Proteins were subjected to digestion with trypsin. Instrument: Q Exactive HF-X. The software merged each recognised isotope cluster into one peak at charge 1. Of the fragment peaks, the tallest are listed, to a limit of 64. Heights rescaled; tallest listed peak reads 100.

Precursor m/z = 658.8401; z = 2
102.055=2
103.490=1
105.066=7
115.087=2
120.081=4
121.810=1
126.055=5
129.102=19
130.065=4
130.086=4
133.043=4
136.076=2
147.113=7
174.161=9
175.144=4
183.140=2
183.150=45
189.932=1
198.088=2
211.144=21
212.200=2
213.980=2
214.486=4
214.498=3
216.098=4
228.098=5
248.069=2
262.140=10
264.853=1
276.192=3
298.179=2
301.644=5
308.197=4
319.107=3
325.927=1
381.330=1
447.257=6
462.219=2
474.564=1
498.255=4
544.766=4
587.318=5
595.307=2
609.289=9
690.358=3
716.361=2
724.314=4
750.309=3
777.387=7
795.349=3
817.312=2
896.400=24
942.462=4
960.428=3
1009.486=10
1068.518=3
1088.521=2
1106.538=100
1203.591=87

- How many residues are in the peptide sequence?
  Its length is 12 residues.

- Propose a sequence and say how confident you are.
    LPPLTADFAEDK, probability 99%

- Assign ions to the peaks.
  immonium E 102.055, immonium F 120.081, y1-H2O 129.102, y1-NH3 130.086, y1 147.113, a2 183.150, b2 211.144, y2 262.140, b3 308.197, y4 462.219, internal PLTAD 498.255, y10-H2O++ 544.766, internal PPLTAD 595.307, y5 609.289, y6 724.314, y7 795.349, y8 896.400, y9 1009.486, y10-H2O 1088.521, y10 1106.538, y11 1203.591

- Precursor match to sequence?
  m/z (calc) = 658.8403; error = -0.3 ppm.

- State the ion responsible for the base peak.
  m/z 1106.538 = y10; the last 10 residues (PLTADFAEDK), charge 1+.